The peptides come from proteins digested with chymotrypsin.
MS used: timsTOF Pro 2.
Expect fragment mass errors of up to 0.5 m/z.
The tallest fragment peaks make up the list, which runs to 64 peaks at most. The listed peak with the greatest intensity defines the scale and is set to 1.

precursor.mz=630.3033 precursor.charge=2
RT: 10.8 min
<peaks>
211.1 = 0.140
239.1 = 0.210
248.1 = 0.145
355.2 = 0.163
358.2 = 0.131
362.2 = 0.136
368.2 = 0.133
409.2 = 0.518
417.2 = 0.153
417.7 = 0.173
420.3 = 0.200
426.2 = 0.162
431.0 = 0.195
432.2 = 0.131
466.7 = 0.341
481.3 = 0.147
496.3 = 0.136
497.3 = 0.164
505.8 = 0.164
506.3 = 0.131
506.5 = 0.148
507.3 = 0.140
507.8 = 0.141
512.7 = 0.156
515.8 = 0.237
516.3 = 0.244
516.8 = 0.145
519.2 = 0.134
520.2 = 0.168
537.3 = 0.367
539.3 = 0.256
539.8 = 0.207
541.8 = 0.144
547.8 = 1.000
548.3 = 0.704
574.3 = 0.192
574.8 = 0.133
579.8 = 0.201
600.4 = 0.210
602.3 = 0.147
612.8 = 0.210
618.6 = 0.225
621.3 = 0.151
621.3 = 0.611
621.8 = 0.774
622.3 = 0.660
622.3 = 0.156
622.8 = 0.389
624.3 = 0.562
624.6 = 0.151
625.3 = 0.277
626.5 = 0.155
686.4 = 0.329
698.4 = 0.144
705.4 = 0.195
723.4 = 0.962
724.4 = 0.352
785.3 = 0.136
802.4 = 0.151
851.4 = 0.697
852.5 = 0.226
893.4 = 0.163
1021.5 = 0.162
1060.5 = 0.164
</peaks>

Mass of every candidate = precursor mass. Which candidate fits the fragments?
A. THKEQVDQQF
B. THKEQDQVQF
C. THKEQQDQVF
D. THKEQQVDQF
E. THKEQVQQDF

E, THKEQVQQDF.

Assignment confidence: confident, 99%
Fragment assignments:
409.2  y3
537.3  y4
893.4  y7
1021.5  y8
579.8  y9 2+
239.1  b2
496.3  b4
624.3  b5
723.4  b6
851.4  b7
547.8  b9 2+
519.2  y4-H2O
520.2  y4-NH3
705.4  b6-H2O
211.1  a2
621.3  precursor-H2O 2+
724.4  b6 isotope
852.5  b7 isotope